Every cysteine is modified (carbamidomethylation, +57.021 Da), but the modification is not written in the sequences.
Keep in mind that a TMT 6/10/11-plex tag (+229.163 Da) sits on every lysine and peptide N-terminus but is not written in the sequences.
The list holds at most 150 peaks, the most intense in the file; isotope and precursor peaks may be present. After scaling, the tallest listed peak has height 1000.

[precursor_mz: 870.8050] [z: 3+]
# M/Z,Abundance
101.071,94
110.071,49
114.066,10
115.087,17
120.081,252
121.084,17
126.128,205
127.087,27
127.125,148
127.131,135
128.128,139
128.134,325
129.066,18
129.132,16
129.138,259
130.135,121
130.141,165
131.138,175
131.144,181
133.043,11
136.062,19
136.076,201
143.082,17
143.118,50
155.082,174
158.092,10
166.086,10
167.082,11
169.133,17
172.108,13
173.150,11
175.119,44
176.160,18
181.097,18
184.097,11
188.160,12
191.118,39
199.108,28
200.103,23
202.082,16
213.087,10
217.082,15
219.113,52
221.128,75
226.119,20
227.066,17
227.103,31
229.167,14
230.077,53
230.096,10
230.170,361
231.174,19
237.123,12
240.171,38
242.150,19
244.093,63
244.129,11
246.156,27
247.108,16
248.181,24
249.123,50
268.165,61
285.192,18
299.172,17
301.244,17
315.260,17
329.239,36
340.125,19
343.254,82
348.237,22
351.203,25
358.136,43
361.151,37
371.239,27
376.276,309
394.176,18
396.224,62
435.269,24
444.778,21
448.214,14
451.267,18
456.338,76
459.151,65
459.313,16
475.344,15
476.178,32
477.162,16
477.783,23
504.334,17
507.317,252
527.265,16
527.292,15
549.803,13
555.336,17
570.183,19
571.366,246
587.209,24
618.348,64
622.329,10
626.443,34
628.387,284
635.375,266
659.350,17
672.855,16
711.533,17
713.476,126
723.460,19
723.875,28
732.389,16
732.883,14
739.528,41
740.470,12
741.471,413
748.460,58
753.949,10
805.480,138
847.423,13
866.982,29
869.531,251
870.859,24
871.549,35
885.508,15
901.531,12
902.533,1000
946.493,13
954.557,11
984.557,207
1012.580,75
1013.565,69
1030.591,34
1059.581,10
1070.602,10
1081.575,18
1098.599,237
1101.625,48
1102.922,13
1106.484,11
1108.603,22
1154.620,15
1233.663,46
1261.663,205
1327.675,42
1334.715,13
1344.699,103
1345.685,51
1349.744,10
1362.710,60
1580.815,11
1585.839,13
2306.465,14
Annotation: 902.533 is y(6), 741.471 is b(5), 230.170 is cleaved tag, 128.134 is tag reporter, 376.276 is y(1), 628.387 is b(4), 635.375 is y(3), 129.138 is tag reporter, 120.081 is F immonium, 507.317 is y(2), 571.366 is b(3), 1098.599 is b(8), 984.557 is b(7), 126.128 is tag reporter, 1261.663 is b(9), 136.076 is Y immonium, 131.144 is tag reporter, 131.138 is tag reporter, 155.082 is PG internal, 130.141 is tag reporter, 127.125 is tag reporter, 128.128 is tag reporter, 805.480 is y(5), 127.131 is tag reporter, 713.476 is a(5), 130.135 is tag reporter, 1344.699 is b(10)-H2O, 101.071 is Q immonium, 343.254 is b(1), 456.338 is b(2), 221.128 is TF-CO internal, 1013.565 is y(7)-NH3, 618.348 is y(3)-NH3, 244.093 is QD internal, 396.224 is QPGI internal, 268.165 is PGI internal, 1362.710 is b(10), 748.460 is y(4), 230.077 is DN internal, 219.113 is FA internal, 1345.685 is b(10)-NH3, 249.123 is TF internal, 1101.625 is y(8), 1233.663 is a(9), 358.136 is QDN internal, 191.118 is FA-CO internal, 1030.591 is y(7), 127.087 is PG-CO internal, 200.103 is AQ internal, 226.119 is QP internal, 723.460 is b(5)-H2O, 231.174 is cleaved tag 13C, 242.150 is IQ internal, 1081.575 is b(8)-NH3, 121.084 is F immonium 13C, 315.260 is a(1), 299.172 is GIQ internal, 129.132 is tag reporter, 527.265 is PGIQM internal, 202.082 is DN-CO internal, 885.508 is y(6)-NH3, 1334.715 is a(10), 172.108 is AQ-CO internal, 1580.815 is b(12), 1349.744 is y(10), 1070.602 is a(8)
Candidate: LLDGIQDNYTFAQPGIQMK
Estimated confidence: 0.99
PTMs: only the fixed ones
Elemental formula: C112[13C]8H190N26[15N]2O34S
Theoretical neutral mass: 2609.3929 Da
Error: +0.1 ppm
Matched intensity: 80%
Cleavages seen: 17 of 18
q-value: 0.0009
From protein: TBC1 domain family member 22A (TBC1D22A, Q8WUA7)
Taxon: Homo sapiens
Order not fixed by the main ion series: Q6-D7

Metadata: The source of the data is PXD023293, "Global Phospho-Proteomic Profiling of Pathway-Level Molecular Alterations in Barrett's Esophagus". The sample originates from Homo sapiens. Sample details: material: esophageal biopsy; multiplexed: Barrett's esophagus, paired adjacent normal and non-Barrett's control biopsies. Proteins were proteolysed with trypsin. Note that the instrument was Q Exactive HF-X. Processing: isotope clusters collapsed and converted to charge 1; other peaks left as measured.